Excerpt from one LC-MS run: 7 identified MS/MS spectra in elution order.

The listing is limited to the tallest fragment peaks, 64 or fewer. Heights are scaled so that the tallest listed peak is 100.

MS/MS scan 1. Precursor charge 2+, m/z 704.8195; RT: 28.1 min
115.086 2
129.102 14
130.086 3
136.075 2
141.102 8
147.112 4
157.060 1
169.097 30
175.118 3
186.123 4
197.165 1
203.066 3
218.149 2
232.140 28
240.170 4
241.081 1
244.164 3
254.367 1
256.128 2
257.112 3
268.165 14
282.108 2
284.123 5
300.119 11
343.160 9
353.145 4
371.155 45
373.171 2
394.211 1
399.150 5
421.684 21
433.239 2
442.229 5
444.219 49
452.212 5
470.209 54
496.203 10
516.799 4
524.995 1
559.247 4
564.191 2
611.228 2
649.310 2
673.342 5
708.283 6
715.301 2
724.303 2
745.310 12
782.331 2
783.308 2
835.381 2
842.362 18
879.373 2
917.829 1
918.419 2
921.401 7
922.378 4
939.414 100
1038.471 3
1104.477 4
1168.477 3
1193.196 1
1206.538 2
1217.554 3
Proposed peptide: SDPAVPPGEDPDGR (almost certain)
Molecular formula: C58H89N17O24; Protein's organism: Homo sapiens
Assigned peaks:
- y9, 939.414
- y9²⁺, 470.209
- y4, 444.219
- b4, 371.155
- internal-PA, 169.097
- y2, 232.140
- y8²⁺, 421.684
- y8, 842.362
- internal-PAV, 268.165
- y7, 745.310
- b3, 300.119
- internal-PPGED, 496.203
- a4, 343.160
- internal-PA-CO, 141.102
- y9-H2O, 921.401
- b5-H2O, 452.212
- internal-DPA, 284.123
- internal-PGED, 399.150
- y5, 559.247
- b4-H2O, 353.145
- y1, 175.118
- b2, 203.066
- b3-H2O, 282.108
- internal-PGEDPD, 611.228

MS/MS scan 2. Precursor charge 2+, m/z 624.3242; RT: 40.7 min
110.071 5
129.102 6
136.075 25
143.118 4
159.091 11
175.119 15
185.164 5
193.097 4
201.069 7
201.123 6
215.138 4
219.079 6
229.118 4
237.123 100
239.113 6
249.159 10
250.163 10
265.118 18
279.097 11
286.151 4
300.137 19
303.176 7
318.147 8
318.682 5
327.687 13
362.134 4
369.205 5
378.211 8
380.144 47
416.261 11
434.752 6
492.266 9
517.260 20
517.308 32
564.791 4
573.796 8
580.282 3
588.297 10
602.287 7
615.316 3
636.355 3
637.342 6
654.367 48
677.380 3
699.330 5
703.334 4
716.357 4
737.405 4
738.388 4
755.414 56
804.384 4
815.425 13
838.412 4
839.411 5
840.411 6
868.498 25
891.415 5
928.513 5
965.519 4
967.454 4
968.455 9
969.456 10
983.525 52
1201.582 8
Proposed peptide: TYDLTHTLQR (almost certain)
Molecular formula: C54H86N16O18; Protein's organism: Homo sapiens
Assigned peaks:
- a2, 237.123
- y6, 755.414
- y8, 983.525
- y5, 654.367
- b3, 380.144
- y4, 517.308
- y7, 868.498
- imm. Y, 136.075
- b2, 265.118
- y1, 175.119
- y5²⁺, 327.687
- y3, 416.261
- internal-YD, 279.097
- y8²⁺, 492.266
- y6²⁺, 378.211
- y9²⁺, 573.796
- y2, 303.176
- internal-DL-CO, 201.123
- internal-TH, 239.113
- y5-NH3, 637.342
- y7²⁺, 434.752
- y6-H2O²⁺, 369.205
- imm. H, 110.071
- y5-H2O²⁺, 318.682
- y6-H2O, 737.405
- y9-H2O²⁺, 564.791
- y8-H2O, 965.519
- y6-NH3, 738.388
- y2-NH3, 286.151
- b3-H2O, 362.134
- internal-LT, 215.138
- internal-DL, 229.118
- p-H2O²⁺, 615.316
- y5-H2O, 636.355

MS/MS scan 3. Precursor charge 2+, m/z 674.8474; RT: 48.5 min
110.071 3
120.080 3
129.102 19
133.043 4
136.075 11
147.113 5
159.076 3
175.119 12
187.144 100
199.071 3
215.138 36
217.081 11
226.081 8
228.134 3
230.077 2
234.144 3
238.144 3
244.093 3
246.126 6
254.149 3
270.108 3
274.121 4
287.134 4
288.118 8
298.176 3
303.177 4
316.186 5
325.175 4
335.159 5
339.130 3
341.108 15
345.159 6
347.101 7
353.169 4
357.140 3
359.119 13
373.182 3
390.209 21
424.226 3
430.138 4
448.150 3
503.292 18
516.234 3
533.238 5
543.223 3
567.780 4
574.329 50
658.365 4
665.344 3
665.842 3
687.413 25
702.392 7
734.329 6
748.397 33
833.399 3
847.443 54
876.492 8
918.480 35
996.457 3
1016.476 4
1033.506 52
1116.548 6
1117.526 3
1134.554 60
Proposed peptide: TLTN[+0.9840]AC[+57.0215]IALSQR (almost certain)
Molecular formula: C55H97N17O20S; Protein's organism: Homo sapiens
Assigned peaks:
- a2, 187.144
- y10, 1134.554
- y7, 847.443
- y9, 1033.506
- y5, 574.329
- b2, 215.138
- y8, 918.480
- y6, 687.413
- y3, 390.209
- y4, 503.292
- y1, 175.119
- internal-TN[+0.9840], 217.081
- internal-TN[+0.9840]A, 288.118
- internal-N[+0.9840]AC[+57.0215], 347.101
- internal-C[+57.0215]I-CO, 246.126
- y10-H2O, 1116.548
- internal-AC[+57.0215]I, 345.159
- b3, 316.186
- y2, 303.177
- y10²⁺, 567.780
- y9-NH3, 1016.476
- imm. C(cam), 133.043
- internal-C[+57.0215]I, 274.121
- internal-TN[+0.9840]-H2O, 199.071
- internal-TN[+0.9840]AC[+57.0215], 448.150
- y7²⁺, 424.226
- p-H2O²⁺, 665.842
- y10-NH3, 1117.526
- b3-H2O, 298.176
- y3-NH3, 373.182
- internal-TN[+0.9840]A-H2O, 270.108

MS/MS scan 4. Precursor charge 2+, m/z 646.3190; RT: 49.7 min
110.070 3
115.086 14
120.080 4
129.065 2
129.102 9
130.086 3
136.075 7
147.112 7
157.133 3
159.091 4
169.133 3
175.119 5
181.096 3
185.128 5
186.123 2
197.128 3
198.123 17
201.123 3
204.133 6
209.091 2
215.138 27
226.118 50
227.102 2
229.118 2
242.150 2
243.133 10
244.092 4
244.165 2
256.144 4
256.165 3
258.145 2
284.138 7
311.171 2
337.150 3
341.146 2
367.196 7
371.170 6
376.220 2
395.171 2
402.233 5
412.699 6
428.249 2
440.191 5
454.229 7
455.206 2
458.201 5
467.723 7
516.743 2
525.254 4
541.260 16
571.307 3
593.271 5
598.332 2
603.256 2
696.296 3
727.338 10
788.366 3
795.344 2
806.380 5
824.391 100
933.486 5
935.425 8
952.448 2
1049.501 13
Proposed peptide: LEPQPWSSYGK (almost certain)
Molecular formula: C60H86N14O18; Protein's organism: Homo sapiens
Assigned peaks:
- y7, 824.391
- internal-PQ, 226.118
- a2, 215.138
- internal-PQ-CO, 198.123
- y5, 541.260
- y9, 1049.501
- b2, 243.133
- y6, 727.338
- y1-H2O, 129.102
- y8-NH3, 935.425
- y4, 454.229
- y1, 147.112
- y3, 367.196
- imm. Y, 136.075
- y8-H2O²⁺, 467.723
- internal-PW, 284.138
- y7²⁺, 412.699
- y2, 204.133
- internal-PWS, 371.170
- y7-H2O, 806.380
- internal-PWSS, 458.201
- imm. W, 159.091
- internal-PW-CO, 256.144
- y9²⁺, 525.254
- y1-NH3, 130.086
- internal-EP, 227.102
- internal-EP-H2O, 209.091
- y8, 952.448
- y9-NH3²⁺, 516.743
- y2-H2O, 186.123

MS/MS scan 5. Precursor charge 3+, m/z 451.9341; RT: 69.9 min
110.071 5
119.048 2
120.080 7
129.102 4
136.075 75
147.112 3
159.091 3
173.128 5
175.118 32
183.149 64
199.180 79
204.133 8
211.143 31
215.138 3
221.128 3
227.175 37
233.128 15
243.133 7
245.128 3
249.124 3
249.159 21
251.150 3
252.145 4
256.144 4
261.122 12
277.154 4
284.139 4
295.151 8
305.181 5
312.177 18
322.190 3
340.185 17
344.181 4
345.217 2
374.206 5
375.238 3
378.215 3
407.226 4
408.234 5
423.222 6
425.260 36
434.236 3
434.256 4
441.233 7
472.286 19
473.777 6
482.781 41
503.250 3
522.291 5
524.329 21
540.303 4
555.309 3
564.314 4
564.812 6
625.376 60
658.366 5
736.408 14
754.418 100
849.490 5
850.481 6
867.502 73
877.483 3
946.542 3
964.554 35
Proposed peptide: ILYPLETVLHR (almost certain)
Molecular formula: C64H104N16O16; Protein's organism: Homo sapiens
Assigned peaks:
- y6, 754.418
- a2, 199.180
- imm. Y, 136.075
- y7, 867.502
- internal-PL-CO, 183.149
- y5, 625.376
- y8²⁺, 482.781
- b2, 227.175
- y3, 425.260
- y8, 964.554
- y1, 175.118
- internal-PL, 211.143
- y4, 524.329
- internal-LY-CO, 249.159
- y2, 312.177
- internal-PLE, 340.185
- internal-YP-CO, 233.128
- y6-H2O, 736.408
- internal-YP, 261.122
- y2-NH3, 295.151
- internal-PLET, 441.233
- internal-LE, 243.133
- y7-NH3, 850.481
- y8-H2O²⁺, 473.777
- y3-NH3, 408.234
- internal-LYP, 374.206
- y7-H2O, 849.490
- imm. H, 110.071
- y7²⁺, 434.256
- y9²⁺, 564.314
- internal-LET, 344.181
- internal-PLETV, 540.303
- internal-LY, 277.154
- internal-LE-CO, 215.138
- y8-H2O, 946.542
- internal-YPLE, 503.250
- y8³⁺, 322.190
- y9-H2O²⁺, 555.309
- internal-LH, 251.150

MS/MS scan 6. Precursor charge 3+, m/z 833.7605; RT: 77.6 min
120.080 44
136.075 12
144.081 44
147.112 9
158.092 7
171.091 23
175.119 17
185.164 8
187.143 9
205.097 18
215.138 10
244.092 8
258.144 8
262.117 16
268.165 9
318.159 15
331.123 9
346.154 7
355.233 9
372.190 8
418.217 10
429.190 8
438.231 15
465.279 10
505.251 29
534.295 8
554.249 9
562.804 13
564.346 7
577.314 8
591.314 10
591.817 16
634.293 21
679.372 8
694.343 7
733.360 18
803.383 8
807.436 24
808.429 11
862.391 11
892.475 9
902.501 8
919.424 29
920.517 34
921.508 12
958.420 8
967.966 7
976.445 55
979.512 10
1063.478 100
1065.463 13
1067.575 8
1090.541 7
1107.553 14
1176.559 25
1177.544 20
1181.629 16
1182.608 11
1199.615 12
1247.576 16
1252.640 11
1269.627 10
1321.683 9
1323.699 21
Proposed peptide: ILTHVDQLFGGAALSGGEVESGWR (almost certain)
Molecular formula: C111H171N31O35; Protein's organism: Homo sapiens
Assigned peaks:
- y10, 1063.478
- y9, 976.445
- imm. F, 120.080
- b8, 920.517
- y4, 505.251
- y8, 919.424
- y11, 1176.559
- b7, 807.436
- b13, 1323.699
- y5, 634.293
- internal-FG, 205.097
- y6, 733.360
- y1, 175.119
- internal-FGG, 262.117
- b11, 1181.629
- b10²⁺, 562.804
- y7, 862.391
- y3, 418.217
- b11²⁺, 591.314
- internal-LT, 215.138
- b4, 465.279
- internal-SGGE, 331.123
- internal-LT-CO, 187.143
- y9-H2O, 958.420
- b9, 1067.575
- internal-LSG, 258.144
- b8-H2O, 902.501
- b9²⁺, 534.295
- b6, 679.372
- internal-DQ, 244.092
- y1-NH3, 158.092
- b5, 564.346

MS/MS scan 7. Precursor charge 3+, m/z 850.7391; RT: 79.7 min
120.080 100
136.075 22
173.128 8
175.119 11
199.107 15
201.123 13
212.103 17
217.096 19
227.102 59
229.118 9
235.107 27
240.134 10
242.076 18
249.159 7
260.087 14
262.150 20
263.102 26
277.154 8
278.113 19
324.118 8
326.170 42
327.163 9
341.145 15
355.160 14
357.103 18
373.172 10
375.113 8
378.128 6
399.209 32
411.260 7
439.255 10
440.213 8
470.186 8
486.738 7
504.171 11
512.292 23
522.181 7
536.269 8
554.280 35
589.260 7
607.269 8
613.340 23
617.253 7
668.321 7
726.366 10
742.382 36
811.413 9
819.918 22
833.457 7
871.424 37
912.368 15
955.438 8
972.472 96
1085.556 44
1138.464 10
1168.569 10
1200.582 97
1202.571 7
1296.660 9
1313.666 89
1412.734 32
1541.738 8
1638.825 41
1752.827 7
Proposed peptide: FDN[+0.9840]GSIYNPEVLDITEETLHSR (almost certain)
Molecular formula: C111H168N28O41; Protein's organism: Homo sapiens
Assigned peaks:
- imm. F, 120.080
- y10, 1200.582
- y8, 972.472
- y11, 1313.666
- internal-PE, 227.102
- y9, 1085.556
- internal-PEV, 326.170
- y14, 1638.825
- y7, 871.424
- y6, 742.382
- internal-PEVLD, 554.280
- y12, 1412.734
- y3, 399.209
- a2, 235.107
- b2, 263.102
- y4, 512.292
- y5, 613.340
- imm. Y, 136.075
- y14²⁺, 819.918
- y2, 262.150
- internal-YN, 278.113
- internal-N[+0.9840]GS-H2O, 242.076
- internal-NP, 212.103
- internal-PE-CO, 199.107
- internal-NPE, 341.145
- b8, 912.368
- internal-N[+0.9840]GS, 260.087
- internal-SI, 201.123
- b5-H2O, 504.171
- y1, 175.119
- internal-N[+0.9840]GSI, 373.172
- b10, 1138.464
- internal-PEVL, 439.255
- internal-EV, 229.118
- y8-NH3, 955.438
- internal-IY, 277.154
- internal-DN[+0.9840]GS, 375.113
- internal-NPEV, 440.213
- internal-SI-CO, 173.128
- b6-H2O, 617.253
- internal-IY-CO, 249.159
- b5, 522.181
- y8²⁺, 486.738
- b3, 378.128

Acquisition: Derived from Homo sapiens. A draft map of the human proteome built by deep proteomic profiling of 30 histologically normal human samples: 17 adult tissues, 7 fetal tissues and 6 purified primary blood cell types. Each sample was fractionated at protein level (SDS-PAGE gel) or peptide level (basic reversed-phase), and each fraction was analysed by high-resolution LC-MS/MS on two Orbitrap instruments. Sample conditions: clinical group: histologically normal; time: adult; material: B cells; extract: basic reversed-phase peptide fractionation; method: basic reversed-phase fractionation, LTQ Orbitrap Elite; fraction: 08. The peptide ions were fragmented by HCD.